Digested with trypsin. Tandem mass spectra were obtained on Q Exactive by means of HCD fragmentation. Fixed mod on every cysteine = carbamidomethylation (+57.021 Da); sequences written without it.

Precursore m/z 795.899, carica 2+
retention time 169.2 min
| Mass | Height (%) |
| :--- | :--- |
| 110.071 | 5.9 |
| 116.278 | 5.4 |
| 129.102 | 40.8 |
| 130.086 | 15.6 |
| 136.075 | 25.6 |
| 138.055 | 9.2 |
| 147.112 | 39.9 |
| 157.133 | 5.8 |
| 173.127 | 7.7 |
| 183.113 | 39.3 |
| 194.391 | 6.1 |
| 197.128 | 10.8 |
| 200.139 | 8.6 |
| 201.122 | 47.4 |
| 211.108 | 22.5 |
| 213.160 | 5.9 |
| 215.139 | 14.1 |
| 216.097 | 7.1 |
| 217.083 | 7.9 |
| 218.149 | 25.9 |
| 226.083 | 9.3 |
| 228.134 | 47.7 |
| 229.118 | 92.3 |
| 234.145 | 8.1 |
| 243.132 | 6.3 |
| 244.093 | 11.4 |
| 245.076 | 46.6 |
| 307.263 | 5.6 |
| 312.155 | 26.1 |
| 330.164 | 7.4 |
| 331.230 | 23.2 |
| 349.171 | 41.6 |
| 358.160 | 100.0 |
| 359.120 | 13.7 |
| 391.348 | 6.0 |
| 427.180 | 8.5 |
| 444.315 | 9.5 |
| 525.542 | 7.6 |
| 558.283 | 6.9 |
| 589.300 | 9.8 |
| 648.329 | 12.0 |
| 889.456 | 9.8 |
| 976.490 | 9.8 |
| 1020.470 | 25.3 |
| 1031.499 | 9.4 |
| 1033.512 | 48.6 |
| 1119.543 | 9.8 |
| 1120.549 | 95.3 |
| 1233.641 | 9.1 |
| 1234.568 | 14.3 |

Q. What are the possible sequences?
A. IDELSGSDDSQLLAK 99%

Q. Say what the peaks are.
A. [(147.112, "y1"), (218.149, "y2"), (331.230, "y3"), (444.315, "y4"), (889.456, "y8"), (976.490, "y9"), (1033.512, "y10"), (1120.549, "y11"), (1233.641, "y12"), (229.118, "b2"), (358.160, "b3"), (558.283, "b5"), (129.102, "y1-H2O"), (130.086, "y1-NH3"), (200.139, "y2-H2O"), (211.108, "b2-H2O"), (201.122, "a2"), (330.164, "a3"), (215.139, "int EL-CO"), (216.097, "int SQ"), (217.083, "int DE-CO"), (243.132, "int EL"), (245.076, "int DE")]

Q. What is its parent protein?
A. Thioredoxin (TRIADDRAFT_62217, B3SD59, Trichoplax adhaerens), residues 88 to 102.

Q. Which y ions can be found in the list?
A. y1, y2, y3, y4, y8, y9, y10, y11 and y12.

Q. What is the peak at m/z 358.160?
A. m/z 358.160 is identified as b3, representing the first 3 residues (IDE), charge 1+.